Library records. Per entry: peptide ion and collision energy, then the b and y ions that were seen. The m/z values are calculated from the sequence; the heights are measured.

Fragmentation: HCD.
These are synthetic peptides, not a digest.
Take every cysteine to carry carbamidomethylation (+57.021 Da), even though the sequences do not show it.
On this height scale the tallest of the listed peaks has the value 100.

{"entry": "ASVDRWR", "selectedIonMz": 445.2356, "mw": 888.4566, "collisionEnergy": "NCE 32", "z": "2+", "mz_values": [159.076,175.119,316.667,361.198,366.201,373.172,409.717,517.299,529.273,632.326,715.352,731.395,818.427], "intensity_values": [59,100,10,52,31,7,59,10,65,14,52,7,3], "ion": ["b2","y1","y4²⁺","y2","y5²⁺","b4","y6²⁺","y3","b5","y4","b6","y5","y6"]}

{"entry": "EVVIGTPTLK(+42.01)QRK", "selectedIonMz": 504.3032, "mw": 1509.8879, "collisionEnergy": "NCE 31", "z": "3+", "mz_values": [147.113,229.118,303.214,328.187,357.735,408.259,431.272,456.785,498.292,507.309,535.819,592.362,601.378,641.896,714.462,815.510,912.562,1070.632], "intensity_values": [5,18,3,4,1,3,3,100,17,14,79,49,9,23,9,10,38,14], "ion": ["y1","b2","y2","b3","y5²⁺","y6²⁺","y3","y7²⁺","b5","y8²⁺","y9²⁺","y10²⁺","y4","y11²⁺","y5","y6","y7","y9"]}

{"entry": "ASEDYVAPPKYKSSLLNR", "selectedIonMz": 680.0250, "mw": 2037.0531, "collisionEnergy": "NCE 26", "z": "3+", "mz_values": [159.076,288.119,402.246,403.146,490.780,554.827,566.209,602.362,603.354,651.880,665.278,687.399,689.394,736.315,736.933,817.489,818.464,875.978,932.478,940.499,980.552,984.015,1205.700,1302.753], "intensity_values": [8,2,1,12,1,2,9,2,6,100,7,80,9,4,47,2,26,28,2,13,2,6,3,2], "ion": ["b2","b3","y3","b4","y8²⁺","y9²⁺","b5","y5","y10²⁺","y11²⁺","b6","y12²⁺","y6","b7","y13²⁺","y7","y14²⁺","y15²⁺","b17²⁺","y16²⁺","y8","y17²⁺","y10","y11"]}

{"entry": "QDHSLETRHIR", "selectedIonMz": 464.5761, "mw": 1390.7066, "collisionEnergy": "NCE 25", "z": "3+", "mz_values": [175.119,244.093,341.709,381.152,406.230,425.262,462.772,506.288,574.818,609.305,632.331,710.310], "intensity_values": [10,7,100,2,5,3,17,45,70,5,22,6], "ion": ["y1","b2","y5²⁺","b3","y6²⁺","y3","y7²⁺","y8²⁺","y9²⁺","b10²⁺","y10²⁺","b6"]}

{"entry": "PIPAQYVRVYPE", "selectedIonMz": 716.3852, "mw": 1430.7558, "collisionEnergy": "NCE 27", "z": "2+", "mz_values": [211.144,245.113,308.197,379.234,408.177,512.801,527.272,594.332,611.317,663.346,667.859,762.414,925.478,1024.594,1053.536,1124.573,1187.657,1221.626], "intensity_values": [41,74,1,2,8,3,2,3,100,5,4,5,10,2,11,7,7,57], "ion": ["b2","y2","b3","b4","y3","b9²⁺","y8²⁺","b10²⁺","y10²⁺","y5","y11²⁺","y6","y7","b9","y8","y9","b10","y10"]}

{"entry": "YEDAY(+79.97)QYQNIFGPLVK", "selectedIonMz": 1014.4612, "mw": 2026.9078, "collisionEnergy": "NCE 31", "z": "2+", "mz_values": [147.113,246.181,293.113,359.265,408.140,456.318,479.177,513.340,660.408,722.207,773.492,850.266,887.535,1013.329,1015.594,1178.657,1255.430,1306.715,1368.514,1549.745,1620.782,1735.809], "intensity_values": [15,19,30,2,60,42,24,100,95,24,30,16,53,7,47,73,3,39,8,17,6,3], "ion": ["y1","y2","b2","y3","b3","y4","b4","y5","y6","b5","y7","b6","y8","b7","y9","y10","b9","y11","b10","y12","y13","y14"]}

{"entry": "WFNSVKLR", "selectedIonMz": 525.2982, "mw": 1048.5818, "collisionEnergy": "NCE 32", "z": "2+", "mz_values": [175.119,288.203,301.703,334.155,358.724,416.298,432.259,448.198,515.366,602.398,716.441,863.510], "intensity_values": [9,6,2,11,8,10,18,3,9,23,100,44], "ion": ["y1","y2","y5²⁺","b2","y6²⁺","y3","y7²⁺","b3","y4","y5","y6","y7"]}

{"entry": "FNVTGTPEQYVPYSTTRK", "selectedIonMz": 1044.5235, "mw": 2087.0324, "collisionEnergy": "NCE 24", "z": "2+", "mz_values": [262.119,361.187,404.262,462.235,620.304,734.875,813.910,846.399,852.457,864.434,913.968,951.526,971.471,1114.589,1137.521,1236.589,1242.648,1468.743], "intensity_values": [10,6,3,4,28,11,6,4,100,33,13,17,13,13,6,29,10,43], "ion": ["b2","b3","y3","b4","b6","y12²⁺","y14²⁺","b8","y7","y15²⁺","y16²⁺","y8","b17²⁺","y9","b10","b11","y10","y12"]}

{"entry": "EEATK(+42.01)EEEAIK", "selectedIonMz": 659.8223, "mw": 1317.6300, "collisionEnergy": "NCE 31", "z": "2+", "mz_values": [147.113,259.092,260.197,330.130,331.234,430.188,431.177,444.737,460.277,495.261,530.780,589.319,601.283,718.362,730.325,888.467,989.515,1060.552,1189.595], "intensity_values": [35,37,17,12,20,2,2,25,21,38,10,38,5,100,8,71,52,53,1], "ion": ["y1","b2","y2","b3","y3","b7²⁺","b4","y7²⁺","y4","y8²⁺","y9²⁺","y5","b5","y6","b6","y7","y8","y9","y10"]}